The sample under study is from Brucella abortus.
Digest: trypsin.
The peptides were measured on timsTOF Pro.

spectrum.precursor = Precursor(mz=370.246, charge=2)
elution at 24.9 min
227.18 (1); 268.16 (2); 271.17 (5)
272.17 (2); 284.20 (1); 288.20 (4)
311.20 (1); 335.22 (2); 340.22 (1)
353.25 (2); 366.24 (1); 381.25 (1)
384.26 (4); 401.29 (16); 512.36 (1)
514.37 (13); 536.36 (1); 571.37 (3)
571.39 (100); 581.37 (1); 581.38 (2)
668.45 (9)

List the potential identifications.
APGIIIR (prob. 99%)

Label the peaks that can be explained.
271.17 = y2-NH3+, 284.20 = internal GII, 288.20 = y2+, 381.25 = internal PGII, 384.26 = y3-NH3+, 401.29 = y3+, 514.37 = y4+, 571.39 = y5+, 668.45 = y6+

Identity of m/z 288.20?
m/z 288.20 represents y2+, namely the last 2 residues (IR), charge 1+.

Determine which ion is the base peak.
Peak m/z 571.39 -> y5+: the last 5 residues (GIIIR), charge 1+.

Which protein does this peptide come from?
DNA-directed RNA polymerase subunit beta' (rpoC, Q57CP9), residues 289 to 295.

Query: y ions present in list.
y2, y3, y4, y5 and y6.